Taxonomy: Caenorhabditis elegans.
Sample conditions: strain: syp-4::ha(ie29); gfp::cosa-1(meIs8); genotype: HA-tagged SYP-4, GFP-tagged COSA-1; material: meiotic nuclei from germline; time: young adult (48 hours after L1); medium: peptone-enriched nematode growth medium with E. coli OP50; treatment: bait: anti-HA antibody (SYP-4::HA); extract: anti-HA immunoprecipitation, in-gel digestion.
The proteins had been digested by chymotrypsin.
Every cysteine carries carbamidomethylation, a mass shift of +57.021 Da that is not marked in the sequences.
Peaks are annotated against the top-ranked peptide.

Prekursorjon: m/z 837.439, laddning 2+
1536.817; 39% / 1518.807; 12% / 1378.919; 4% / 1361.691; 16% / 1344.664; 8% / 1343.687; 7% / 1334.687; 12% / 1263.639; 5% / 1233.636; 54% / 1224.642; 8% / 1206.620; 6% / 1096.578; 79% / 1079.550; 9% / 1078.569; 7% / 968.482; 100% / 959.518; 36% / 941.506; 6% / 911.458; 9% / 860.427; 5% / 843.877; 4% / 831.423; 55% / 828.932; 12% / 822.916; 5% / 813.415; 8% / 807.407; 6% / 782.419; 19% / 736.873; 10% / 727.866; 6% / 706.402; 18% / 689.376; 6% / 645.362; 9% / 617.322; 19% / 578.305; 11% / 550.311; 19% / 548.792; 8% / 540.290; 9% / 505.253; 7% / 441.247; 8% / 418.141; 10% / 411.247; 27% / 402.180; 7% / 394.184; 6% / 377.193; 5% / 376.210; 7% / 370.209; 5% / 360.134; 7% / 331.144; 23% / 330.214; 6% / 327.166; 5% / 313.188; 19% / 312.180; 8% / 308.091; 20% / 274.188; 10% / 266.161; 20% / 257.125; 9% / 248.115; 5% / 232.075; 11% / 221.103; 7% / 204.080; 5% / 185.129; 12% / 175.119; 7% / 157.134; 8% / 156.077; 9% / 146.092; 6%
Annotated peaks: 156.077 -> y1; 312.180 -> y2; 411.247 -> y3; 540.290 -> y4; 782.419 -> y6; 911.458 -> y7; 968.482 -> y8; 1096.578 -> y9; 548.792 -> y9++; 1233.636 -> y10; 617.322 -> y10++; 1361.691 -> y11; 185.129 -> b2; 313.188 -> b3; 441.247 -> b4; 578.305 -> b5; 706.402 -> b6; 1263.639 -> b11; 1518.807 -> b13; 1078.569 -> y9-H2O; 1079.550 -> y9-NH3; 1343.687 -> y11-H2O; 736.873 -> y12-NH3++; 689.376 -> b6-NH3; 157.134 -> a2; 550.311 -> a5; 828.932 -> parent-NH3++; 257.125 -> int QQ; 266.161 -> int HK; 370.209 -> int LQQ; 394.184 -> int QQH
Interpretation: ALQQHKGELEEVRH
Confidence: 0.99
Runners-up: none close
PTMs: none; Elemental formula: C71H116N24O23; Theoretical neutral mass: 1672.8645 Da; Bonds covered: 11 of 13; Measured neutral mass: 1672.863 Da; Specificity: one end was not made by the enzyme; Stretches of unproven order: A1-L2, L9-E10